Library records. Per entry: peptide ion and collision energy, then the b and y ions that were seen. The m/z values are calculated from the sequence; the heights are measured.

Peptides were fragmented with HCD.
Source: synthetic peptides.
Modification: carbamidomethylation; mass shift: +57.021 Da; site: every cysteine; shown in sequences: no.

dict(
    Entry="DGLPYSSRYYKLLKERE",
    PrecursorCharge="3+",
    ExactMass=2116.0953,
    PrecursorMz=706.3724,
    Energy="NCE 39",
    peak_list=[(148.060, 10, "y1"), (173.056, 13, "b2"), (281.153, 1, "y4^2"), (286.140, 10, "b3"), (304.162, 20, "y2"), (337.695, 2, "y5^2"), (394.237, 3, "y6^2"), (433.204, 9, "y3"), (438.714, 1, "b8^2"), (561.299, 22, "y4"), (674.383, 28, "y5"), (699.399, 2, "y10^2"), (742.915, 6, "y11^2"), (778.909, 2, "b13^2"), (786.431, 36, "y12^2"), (787.467, 22, "y6"), (842.956, 6, "b14^2"), (867.962, 49, "y13^2"), (876.421, 2, "b8"), (907.478, 6, "b15^2"), (915.562, 7, "y7"), (916.489, 100, "y14^2"), (1078.625, 5, "y8"), (1241.689, 7, "y9")]
)

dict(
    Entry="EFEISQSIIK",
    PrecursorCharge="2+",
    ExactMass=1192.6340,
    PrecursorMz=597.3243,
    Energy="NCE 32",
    peak_list=[(147.113, 24, "y1"), (260.197, 21, "y2"), (277.118, 23, "b2"), (373.281, 5, "y3"), (394.747, 2, "y7^2"), (406.161, 12, "b3"), (460.313, 13, "y4"), (588.372, 11, "y5"), (675.404, 100, "y6"), (788.488, 63, "y7"), (917.530, 36, "y8"), (1064.599, 3, "y9")]
)

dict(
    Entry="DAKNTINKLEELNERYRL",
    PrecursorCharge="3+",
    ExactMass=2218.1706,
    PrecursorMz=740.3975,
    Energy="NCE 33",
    peak_list=[(132.102, 6, "y1"), (187.071, 8, "b2"), (288.203, 2, "y2"), (304.187, 9, "y4^2"), (315.166, 9, "b3"), (368.709, 1, "y5^2"), (425.730, 5, "y6^2"), (429.209, 19, "b4"), (451.266, 7, "y3"), (482.272, 17, "y7^2"), (530.257, 7, "b5"), (546.793, 16, "y8^2"), (607.367, 7, "y4"), (611.315, 18, "y9^2"), (643.341, 4, "b6"), (667.857, 21, "y10^2"), (731.904, 23, "y11^2"), (757.384, 2, "b7"), (788.926, 67, "y12^2"), (845.468, 48, "y13^2"), (850.453, 2, "y6"), (885.479, 2, "b8"), (895.992, 60, "y14^2"), (953.013, 100, "y15^2"), (1017.061, 6, "y16^2")]
)

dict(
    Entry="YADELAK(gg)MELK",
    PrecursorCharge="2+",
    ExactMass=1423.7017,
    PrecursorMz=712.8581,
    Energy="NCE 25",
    peak_list=[(147.113, 22, "y1"), (235.108, 26, "b2"), (260.197, 12, "y2"), (350.135, 27, "b3"), (389.239, 12, "y3"), (479.177, 23, "b4"), (520.280, 31, "y4"), (592.261, 19, "b5"), (595.808, 25, "y9^2"), (631.326, 30, "y10^2"), (762.418, 51, "y5"), (833.455, 100, "y6"), (905.436, 18, "b7"), (946.539, 38, "y7"), (1075.582, 26, "y8"), (1165.519, 13, "b9"), (1190.609, 63, "y9"), (1261.646, 9, "y10"), (1278.604, 15, "b10")]
)

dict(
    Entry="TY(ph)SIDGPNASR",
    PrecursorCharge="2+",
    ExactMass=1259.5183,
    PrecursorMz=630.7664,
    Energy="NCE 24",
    peak_list=[(175.119, 5, "y1"), (262.151, 16, "y2"), (333.188, 7, "y3"), (345.085, 95, "b2"), (432.117, 40, "b3"), (447.231, 1, "y4"), (458.728, 2, "y9^2"), (544.284, 23, "y5"), (545.201, 27, "b4"), (580.243, 3, "y10^2"), (601.305, 100, "y6"), (660.228, 53, "b5"), (716.332, 100, "y7"), (829.416, 21, "y8"), (916.448, 93, "y9"), (928.345, 3, "b8"), (999.382, 5, "b9"), (1159.478, 5, "y10")]
)

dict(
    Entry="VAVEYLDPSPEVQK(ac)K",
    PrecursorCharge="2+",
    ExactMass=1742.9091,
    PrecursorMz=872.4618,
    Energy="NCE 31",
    peak_list=[(147.113, 2, "y1"), (171.113, 21, "b2"), (270.181, 13, "b3"), (317.218, 9, "y2"), (399.224, 12, "b4"), (445.277, 10, "y3"), (477.766, 3, "y8^2"), (535.280, 1, "y9^2"), (544.345, 8, "y4"), (562.287, 7, "b5"), (675.371, 2, "b6"), (770.441, 28, "y6"), (790.398, 4, "b7"), (857.473, 7, "y7"), (954.525, 100, "y8"), (1069.552, 30, "y9"), (1182.636, 14, "y10"), (1345.700, 11, "y11"), (1474.742, 5, "y12")]
)

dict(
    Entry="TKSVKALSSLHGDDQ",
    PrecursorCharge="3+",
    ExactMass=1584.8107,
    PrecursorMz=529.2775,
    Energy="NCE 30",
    peak_list=[(147.076, 48, "y1"), (230.150, 48, "b2"), (262.103, 15, "y2"), (272.676, 2, "b5^2"), (308.195, 8, "b6^2"), (317.182, 9, "b3"), (364.737, 14, "b7^2"), (408.253, 3, "b8^2"), (416.250, 10, "b4"), (429.683, 2, "y8^2"), (434.152, 5, "y4"), (451.769, 1, "b9^2"), (544.345, 10, "b5"), (571.211, 15, "y5"), (576.840, 15, "b11^2"), (585.791, 23, "y11^2"), (605.351, 5, "b12^2"), (615.382, 8, "b6"), (635.325, 6, "y12^2"), (662.865, 23, "b13^2"), (678.841, 87, "y13^2"), (720.378, 100, "b14^2"), (728.466, 4, "b7"), (742.889, 6, "y14^2"), (771.327, 12, "y7"), (815.499, 2, "b8"), (858.359, 33, "y8"), (902.531, 1, "b9"), (971.443, 12, "y9"), (1015.615, 5, "b10"), (1042.480, 13, "y10"), (1170.575, 3, "y11")]
)

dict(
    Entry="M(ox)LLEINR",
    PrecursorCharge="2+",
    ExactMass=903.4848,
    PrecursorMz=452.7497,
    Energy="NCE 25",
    peak_list=[(175.119, 5, "y1"), (261.127, 26, "b2"), (289.162, 10, "y2"), (322.690, 3, "y5^2"), (374.211, 21, "b3"), (402.246, 17, "y3"), (503.253, 5, "b4"), (531.289, 53, "y4"), (644.373, 100, "y5"), (757.457, 13, "y6")]
)

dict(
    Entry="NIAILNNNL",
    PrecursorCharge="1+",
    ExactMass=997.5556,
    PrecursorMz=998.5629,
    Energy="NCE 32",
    peak_list=[(228.134, 68, "b2"), (246.145, 4, "y2"), (299.171, 100, "b3"), (360.188, 8, "y3"), (412.255, 52, "b4"), (474.231, 5, "y4"), (525.340, 8, "b5"), (587.315, 5, "y5"), (639.382, 2, "b6"), (753.425, 3, "b7")]
)